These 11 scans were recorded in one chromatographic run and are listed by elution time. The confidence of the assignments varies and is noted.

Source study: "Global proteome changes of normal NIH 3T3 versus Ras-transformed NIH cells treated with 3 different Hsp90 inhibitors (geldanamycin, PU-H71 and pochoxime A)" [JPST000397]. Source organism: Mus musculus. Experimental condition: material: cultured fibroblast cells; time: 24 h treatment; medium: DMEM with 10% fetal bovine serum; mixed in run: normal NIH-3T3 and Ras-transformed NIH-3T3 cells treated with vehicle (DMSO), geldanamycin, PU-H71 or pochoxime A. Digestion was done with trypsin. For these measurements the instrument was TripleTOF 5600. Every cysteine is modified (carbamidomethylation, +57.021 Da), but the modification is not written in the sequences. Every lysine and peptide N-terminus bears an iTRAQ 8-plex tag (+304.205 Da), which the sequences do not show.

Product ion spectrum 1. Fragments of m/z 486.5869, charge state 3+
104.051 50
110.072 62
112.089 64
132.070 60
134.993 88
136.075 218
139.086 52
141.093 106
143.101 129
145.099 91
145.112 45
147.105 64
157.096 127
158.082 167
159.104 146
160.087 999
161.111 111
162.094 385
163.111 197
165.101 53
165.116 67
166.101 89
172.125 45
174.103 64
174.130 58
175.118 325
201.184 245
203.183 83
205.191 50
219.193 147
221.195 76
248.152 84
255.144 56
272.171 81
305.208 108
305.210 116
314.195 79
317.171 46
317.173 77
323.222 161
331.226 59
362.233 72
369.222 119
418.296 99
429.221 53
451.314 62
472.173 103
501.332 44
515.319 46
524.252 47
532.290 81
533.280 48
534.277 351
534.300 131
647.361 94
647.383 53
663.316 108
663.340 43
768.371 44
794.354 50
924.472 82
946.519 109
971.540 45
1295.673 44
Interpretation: GGDLMAYDRR (0.65)
Assignments:
104.051 imm M
136.075 imm Y
175.118 y(1)
305.210 cleaved tag
314.195 y(2)-NH3
331.226 y(2)
362.233 b(1)
429.221 y(3)-NH3
534.277 b(3)
647.361 b(4)
663.316 y(5)-NH3
794.354 y(6)-NH3
924.472 y(7)

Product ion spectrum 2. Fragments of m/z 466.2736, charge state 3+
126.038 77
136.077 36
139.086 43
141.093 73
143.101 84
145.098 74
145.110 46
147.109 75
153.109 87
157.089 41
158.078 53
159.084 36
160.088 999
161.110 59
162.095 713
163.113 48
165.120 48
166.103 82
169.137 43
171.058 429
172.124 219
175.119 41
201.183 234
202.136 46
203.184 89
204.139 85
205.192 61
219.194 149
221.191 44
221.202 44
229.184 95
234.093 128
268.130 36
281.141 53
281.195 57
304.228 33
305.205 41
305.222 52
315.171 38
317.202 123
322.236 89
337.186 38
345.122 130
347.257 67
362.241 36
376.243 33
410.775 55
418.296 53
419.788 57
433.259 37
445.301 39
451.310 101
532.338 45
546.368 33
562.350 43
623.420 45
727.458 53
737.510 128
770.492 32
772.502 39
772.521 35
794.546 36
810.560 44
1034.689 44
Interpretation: unknown

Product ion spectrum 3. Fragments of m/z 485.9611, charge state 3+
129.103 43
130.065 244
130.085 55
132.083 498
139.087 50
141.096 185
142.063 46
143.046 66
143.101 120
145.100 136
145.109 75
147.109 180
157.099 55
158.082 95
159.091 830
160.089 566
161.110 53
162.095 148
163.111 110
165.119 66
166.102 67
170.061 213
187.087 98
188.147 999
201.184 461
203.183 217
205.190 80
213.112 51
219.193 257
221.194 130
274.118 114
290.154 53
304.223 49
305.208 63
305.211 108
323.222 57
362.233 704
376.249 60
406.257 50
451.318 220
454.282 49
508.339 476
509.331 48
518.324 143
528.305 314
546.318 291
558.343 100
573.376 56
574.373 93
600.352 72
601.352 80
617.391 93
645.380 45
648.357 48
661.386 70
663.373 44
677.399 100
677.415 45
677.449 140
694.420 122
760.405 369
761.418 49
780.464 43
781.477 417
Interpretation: no peptide assigned

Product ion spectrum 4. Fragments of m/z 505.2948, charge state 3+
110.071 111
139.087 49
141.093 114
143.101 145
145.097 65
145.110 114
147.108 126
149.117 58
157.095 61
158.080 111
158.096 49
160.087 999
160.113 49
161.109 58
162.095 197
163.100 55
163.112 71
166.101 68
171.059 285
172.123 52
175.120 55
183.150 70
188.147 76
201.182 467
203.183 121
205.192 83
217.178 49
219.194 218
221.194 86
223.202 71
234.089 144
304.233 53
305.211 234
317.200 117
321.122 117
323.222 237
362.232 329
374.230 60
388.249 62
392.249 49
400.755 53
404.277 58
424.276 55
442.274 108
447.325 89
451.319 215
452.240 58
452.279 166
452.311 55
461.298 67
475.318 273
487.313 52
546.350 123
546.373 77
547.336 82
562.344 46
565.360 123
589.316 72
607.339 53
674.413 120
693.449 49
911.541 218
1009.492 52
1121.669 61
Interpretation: GIAQM(ox)LEK (0.70)
Assignments:
305.211 cleaved tag
362.232 b(1)
447.325 a(2)
451.319 y(1)
475.318 b(2)
546.350 b(3)
562.344 y(2)-H2O
674.413 b(4)
693.449 y(3)

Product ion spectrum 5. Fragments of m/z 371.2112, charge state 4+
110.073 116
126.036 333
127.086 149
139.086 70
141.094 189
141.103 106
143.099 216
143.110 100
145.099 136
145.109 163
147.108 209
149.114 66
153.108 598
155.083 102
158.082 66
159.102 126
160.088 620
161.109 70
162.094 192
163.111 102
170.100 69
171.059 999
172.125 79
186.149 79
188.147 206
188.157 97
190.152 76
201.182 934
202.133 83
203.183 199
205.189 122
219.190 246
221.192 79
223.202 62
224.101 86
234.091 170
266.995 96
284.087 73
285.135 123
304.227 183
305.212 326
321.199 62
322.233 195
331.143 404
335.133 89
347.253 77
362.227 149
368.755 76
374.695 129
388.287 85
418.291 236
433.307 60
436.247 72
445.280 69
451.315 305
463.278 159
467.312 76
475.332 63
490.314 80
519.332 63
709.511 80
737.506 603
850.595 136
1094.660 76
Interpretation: unassigned

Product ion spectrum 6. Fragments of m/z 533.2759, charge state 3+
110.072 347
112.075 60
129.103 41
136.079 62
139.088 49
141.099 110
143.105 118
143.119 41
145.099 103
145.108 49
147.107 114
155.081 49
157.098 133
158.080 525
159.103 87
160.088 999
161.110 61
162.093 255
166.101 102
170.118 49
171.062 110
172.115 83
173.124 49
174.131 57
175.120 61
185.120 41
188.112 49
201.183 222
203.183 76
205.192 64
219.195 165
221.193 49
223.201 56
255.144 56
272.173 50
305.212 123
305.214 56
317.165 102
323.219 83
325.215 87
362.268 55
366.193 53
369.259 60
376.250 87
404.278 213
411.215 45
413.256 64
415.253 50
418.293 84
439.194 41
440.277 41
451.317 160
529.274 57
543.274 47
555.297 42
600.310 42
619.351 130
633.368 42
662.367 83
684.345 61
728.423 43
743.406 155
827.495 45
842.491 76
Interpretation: unknown

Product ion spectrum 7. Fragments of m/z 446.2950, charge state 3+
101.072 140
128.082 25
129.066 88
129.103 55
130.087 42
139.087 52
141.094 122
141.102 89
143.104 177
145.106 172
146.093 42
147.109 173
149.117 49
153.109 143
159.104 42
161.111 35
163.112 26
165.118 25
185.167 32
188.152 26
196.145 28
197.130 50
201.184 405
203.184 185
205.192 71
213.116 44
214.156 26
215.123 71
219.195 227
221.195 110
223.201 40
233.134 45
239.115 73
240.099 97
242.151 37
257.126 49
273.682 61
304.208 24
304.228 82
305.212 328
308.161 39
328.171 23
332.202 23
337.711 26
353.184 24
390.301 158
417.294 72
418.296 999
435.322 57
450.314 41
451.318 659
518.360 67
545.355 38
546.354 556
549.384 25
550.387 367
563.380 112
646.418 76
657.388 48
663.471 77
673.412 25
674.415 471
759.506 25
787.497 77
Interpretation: unknown

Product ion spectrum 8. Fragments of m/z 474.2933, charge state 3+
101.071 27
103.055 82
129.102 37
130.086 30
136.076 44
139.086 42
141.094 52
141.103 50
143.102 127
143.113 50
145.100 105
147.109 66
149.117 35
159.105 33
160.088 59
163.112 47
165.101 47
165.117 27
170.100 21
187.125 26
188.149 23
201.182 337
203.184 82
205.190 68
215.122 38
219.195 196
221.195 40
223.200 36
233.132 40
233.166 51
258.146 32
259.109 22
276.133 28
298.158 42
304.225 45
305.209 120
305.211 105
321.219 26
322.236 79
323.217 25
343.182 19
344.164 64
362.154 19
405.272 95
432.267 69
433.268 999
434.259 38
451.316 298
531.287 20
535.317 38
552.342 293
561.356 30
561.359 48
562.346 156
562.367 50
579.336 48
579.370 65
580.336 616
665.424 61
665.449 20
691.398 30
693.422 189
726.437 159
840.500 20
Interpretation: no reliable match

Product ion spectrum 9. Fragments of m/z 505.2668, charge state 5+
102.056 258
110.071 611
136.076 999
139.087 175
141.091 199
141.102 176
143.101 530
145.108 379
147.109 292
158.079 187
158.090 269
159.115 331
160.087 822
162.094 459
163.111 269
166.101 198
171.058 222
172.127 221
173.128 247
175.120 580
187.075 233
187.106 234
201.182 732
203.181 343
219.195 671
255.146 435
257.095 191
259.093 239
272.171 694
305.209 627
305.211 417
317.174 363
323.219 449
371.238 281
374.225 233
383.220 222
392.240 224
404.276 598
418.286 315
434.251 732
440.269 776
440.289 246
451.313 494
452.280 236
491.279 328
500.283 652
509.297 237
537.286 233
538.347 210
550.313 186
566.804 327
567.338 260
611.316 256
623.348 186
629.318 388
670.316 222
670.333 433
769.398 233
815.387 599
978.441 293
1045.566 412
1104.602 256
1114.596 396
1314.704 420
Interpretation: no confident match

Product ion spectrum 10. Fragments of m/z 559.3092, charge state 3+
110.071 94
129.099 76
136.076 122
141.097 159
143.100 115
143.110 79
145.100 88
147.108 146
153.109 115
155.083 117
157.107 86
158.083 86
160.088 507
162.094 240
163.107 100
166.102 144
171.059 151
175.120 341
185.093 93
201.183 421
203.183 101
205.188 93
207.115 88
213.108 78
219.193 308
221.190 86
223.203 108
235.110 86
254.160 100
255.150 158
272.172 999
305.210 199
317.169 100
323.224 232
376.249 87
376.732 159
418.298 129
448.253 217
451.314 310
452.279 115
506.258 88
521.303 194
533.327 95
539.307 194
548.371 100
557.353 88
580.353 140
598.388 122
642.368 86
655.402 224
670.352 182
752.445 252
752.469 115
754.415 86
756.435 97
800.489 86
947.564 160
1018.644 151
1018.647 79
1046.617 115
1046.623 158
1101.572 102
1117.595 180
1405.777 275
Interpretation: no peptide assigned

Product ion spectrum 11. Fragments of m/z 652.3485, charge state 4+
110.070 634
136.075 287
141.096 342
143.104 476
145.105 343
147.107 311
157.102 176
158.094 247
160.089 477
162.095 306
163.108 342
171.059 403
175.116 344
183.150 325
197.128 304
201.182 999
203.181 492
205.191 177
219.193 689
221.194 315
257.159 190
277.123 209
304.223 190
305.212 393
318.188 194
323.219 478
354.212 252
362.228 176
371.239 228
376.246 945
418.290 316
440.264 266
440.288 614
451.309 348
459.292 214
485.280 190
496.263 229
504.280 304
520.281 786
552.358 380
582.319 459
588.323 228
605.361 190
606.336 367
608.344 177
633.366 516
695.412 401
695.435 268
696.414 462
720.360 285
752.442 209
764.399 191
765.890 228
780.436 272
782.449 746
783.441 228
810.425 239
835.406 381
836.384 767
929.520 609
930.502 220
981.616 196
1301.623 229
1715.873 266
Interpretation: no reliable match